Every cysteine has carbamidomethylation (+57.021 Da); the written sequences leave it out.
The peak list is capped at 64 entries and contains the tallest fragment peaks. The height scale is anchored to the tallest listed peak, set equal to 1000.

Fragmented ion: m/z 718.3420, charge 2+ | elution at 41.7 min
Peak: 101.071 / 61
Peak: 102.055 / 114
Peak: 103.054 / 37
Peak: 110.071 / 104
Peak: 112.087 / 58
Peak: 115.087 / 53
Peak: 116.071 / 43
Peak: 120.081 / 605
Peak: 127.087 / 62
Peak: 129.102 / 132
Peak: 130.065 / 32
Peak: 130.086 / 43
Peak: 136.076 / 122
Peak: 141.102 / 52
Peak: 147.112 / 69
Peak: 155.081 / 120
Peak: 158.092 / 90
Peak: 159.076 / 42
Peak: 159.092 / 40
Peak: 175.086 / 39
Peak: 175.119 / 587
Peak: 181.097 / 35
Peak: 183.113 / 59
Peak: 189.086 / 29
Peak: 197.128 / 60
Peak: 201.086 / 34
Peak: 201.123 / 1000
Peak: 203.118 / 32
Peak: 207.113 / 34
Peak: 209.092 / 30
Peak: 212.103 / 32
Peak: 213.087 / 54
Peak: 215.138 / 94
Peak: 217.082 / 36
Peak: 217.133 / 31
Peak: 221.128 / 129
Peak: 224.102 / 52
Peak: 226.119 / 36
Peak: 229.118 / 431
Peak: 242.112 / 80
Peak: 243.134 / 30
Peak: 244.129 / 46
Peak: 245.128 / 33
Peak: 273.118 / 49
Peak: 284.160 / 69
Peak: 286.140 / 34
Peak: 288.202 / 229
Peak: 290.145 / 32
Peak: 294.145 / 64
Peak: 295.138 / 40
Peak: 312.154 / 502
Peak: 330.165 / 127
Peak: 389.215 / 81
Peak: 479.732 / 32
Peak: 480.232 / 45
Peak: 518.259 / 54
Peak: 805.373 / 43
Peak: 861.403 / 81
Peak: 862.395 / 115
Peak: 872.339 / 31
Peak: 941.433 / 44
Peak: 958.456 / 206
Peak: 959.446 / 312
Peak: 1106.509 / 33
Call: DLTFPGSAQ(deam)EVDR, probability 95%
Elemental formula: C61H94N16O24
Explained intensity: 69%
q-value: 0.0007
Precursor neutral mass: 1434.669 Da
Order taken from the database: D1-L2, S7-Q9
Labelled peaks: 102.055 imm E; 112.087 imm R-NH3; 120.081 imm F; 127.087 internal PG-CO; 155.081 internal PG; 158.092 y1-NH3; 159.076 internal SA; 175.119 y1; 197.128 internal LT-H2O; 201.086 internal AQ(deam); 201.123 a2; 215.138 internal LT; 217.133 internal FP-CO; 224.102 internal PGS-H2O; 229.118 b2; 242.112 internal PGS; 245.128 internal FP; 273.118 y2-NH3; 290.145 y2; 312.154 b3-H2O; 330.165 b3; 389.215 y3; 480.232 y9^2+; 518.259 y4; 805.373 y7; 862.395 y8; 941.433 y9-H2O; 959.446 y9; 1106.509 y10

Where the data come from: Proteins were subjected to digestion with trypsin. Fragmentation mode: HCD.